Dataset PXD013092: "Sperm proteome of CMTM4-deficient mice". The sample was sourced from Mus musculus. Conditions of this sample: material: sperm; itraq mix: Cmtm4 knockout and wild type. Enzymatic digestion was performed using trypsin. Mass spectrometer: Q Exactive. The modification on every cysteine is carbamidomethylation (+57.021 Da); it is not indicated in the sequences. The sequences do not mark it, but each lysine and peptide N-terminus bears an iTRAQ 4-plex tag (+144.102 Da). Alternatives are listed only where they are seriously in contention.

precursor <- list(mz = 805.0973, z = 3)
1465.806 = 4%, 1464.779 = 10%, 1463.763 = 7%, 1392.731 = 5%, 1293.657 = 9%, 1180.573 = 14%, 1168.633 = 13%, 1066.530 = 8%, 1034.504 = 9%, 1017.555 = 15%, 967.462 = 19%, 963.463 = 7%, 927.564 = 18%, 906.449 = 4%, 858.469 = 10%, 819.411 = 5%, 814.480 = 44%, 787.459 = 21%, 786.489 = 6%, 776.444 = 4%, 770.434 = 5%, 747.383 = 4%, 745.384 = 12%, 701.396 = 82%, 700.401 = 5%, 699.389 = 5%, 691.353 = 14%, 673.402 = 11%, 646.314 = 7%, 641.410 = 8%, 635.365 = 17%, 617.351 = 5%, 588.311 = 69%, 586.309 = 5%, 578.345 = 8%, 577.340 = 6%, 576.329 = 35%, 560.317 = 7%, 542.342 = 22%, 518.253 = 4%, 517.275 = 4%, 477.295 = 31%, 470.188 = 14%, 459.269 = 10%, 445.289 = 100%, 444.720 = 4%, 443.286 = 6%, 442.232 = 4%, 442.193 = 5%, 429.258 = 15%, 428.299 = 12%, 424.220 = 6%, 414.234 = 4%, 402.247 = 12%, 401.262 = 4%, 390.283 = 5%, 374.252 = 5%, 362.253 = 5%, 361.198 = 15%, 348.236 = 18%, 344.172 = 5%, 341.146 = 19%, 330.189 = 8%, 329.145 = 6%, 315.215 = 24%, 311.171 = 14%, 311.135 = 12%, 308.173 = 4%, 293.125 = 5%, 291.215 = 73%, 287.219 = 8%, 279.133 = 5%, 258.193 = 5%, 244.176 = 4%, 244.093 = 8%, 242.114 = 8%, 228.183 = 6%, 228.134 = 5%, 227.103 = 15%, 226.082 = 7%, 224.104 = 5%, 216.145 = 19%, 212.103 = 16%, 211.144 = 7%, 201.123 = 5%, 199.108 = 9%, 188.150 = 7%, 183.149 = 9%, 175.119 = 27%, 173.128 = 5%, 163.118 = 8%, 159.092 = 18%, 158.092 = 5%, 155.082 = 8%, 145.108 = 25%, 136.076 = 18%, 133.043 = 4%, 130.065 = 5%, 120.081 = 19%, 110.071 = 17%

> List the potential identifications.
  SGLGELILPENEPGSSIMPGK (0.99)

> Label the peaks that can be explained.
mz,ion
145.108,intact tag
224.104,internal PGS-18
228.134,internal GLG
242.114,internal PGS
291.215,y1
329.145,internal PGSS
341.146,internal PEN
348.236,y2
374.252,a3
402.247,b3
442.232,internal PGSSI
445.289,y3
459.269,b4
470.188,internal PENE
560.317,a5
576.329,y4
588.311,b5
673.402,a6
701.396,b6
776.444,y6
786.489,a7
814.480,b7
927.564,b8
1017.555,y9

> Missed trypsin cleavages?
Missed cleavages: none.